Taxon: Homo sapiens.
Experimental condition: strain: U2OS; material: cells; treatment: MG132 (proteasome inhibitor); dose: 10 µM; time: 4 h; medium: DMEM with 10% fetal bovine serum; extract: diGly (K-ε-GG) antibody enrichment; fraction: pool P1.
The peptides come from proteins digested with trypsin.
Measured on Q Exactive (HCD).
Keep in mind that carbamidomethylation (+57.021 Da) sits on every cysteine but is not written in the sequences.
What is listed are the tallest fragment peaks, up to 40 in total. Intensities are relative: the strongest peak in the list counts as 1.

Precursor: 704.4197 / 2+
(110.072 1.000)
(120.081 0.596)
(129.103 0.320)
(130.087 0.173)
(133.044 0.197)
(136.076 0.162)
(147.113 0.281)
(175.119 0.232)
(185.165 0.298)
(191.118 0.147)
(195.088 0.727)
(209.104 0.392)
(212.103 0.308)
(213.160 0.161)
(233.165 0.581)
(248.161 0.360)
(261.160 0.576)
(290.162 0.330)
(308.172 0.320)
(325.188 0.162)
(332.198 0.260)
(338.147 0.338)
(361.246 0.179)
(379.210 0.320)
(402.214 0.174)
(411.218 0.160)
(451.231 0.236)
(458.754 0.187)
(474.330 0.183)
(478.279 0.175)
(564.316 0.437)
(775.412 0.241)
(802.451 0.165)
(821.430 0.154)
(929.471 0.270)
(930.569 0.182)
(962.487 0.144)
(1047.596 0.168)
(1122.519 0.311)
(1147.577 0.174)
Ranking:
#1 HGLAVGANTILLTK - 99%
Mods: none | Formula: C63H110N18O18 | Explained intensity: 46% | Bonds covered: 9 of 13 | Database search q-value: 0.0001 | Source protein: Metal transporter CNNM4 (CNNM4, Q6P4Q7) | Position in protein: 294-307 | Organism: Homo sapiens | Order taken from the database: H1-G2, G6-T9
Assignments: 147.113 y1, 248.161 y2, 361.246 y3, 474.330 y4, 930.569 y9, 195.088 b2, 308.172 b3, 379.210 b4, 478.279 b5, 821.430 b9, 411.218 b9²⁺, 1047.596 b11, 129.103 y1-H2O, 130.087 y1-NH3, 290.162 b3-H2O, 402.214 b9-H2O²⁺, 458.754 b10-H2O²⁺, 110.072 imm. H